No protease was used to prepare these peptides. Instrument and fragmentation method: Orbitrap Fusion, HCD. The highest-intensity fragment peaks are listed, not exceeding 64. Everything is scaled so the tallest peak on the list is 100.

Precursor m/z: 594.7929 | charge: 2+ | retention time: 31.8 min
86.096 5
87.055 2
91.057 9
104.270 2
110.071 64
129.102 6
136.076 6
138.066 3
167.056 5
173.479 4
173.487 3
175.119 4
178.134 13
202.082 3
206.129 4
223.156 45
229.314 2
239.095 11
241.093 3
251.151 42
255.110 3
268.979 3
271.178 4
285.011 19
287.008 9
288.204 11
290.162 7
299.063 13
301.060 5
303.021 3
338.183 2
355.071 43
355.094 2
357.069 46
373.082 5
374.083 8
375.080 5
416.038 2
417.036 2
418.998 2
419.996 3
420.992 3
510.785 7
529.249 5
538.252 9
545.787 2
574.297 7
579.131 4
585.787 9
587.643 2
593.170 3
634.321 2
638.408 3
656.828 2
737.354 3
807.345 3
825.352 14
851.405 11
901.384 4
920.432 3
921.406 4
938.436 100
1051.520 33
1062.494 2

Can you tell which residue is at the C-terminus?
The residue is leucine or isoleucine (L/I).

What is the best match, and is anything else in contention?
#1 HLSNYGNDRL | 0.99

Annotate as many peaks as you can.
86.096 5 Imm-L/I
87.055 2 Imm-N
91.057 9 ?
104.270 2 ?
110.071 64 Imm-H
129.102 6 ?
136.076 6 Imm-Y
138.066 3 ?
167.056 5 ?
173.479 4 ?
173.487 3 ?
175.119 4 ?
178.134 13 ?
202.082 3 int. SN
206.129 4 ?
223.156 45 a2
229.314 2 ?
239.095 11 ?
241.093 3 ?
251.151 42 b2
255.110 3 ?
268.979 3 ?
271.178 4 y2-NH3
285.011 19 ?
287.008 9 ?
288.204 11 y2
290.162 7 ?
299.063 13 ?
301.060 5 ?
303.021 3 ?
338.183 2 b3
355.071 43 ?
355.094 2 ?
357.069 46 ?
373.082 5 ?
374.083 8 ?
375.080 5 ?
416.038 2 ?
417.036 2 ?
418.998 2 ?
419.996 3 ?
420.992 3 ?
510.785 7 ?
529.249 5 b9++
538.252 9 ?
545.787 2 ?
574.297 7 y5
579.131 4 ?
585.787 9 precursor-H2O++
587.643 2 ?
593.170 3 ?
634.321 2 ?
638.408 3 ?
656.828 2 ?
737.354 3 y6
807.345 3 ?
825.352 14 ?
851.405 11 y7
901.384 4 b8
920.432 3 y8-H2O
921.406 4 y8-NH3
938.436 100 y8
1051.520 33 y9
1062.494 2 ?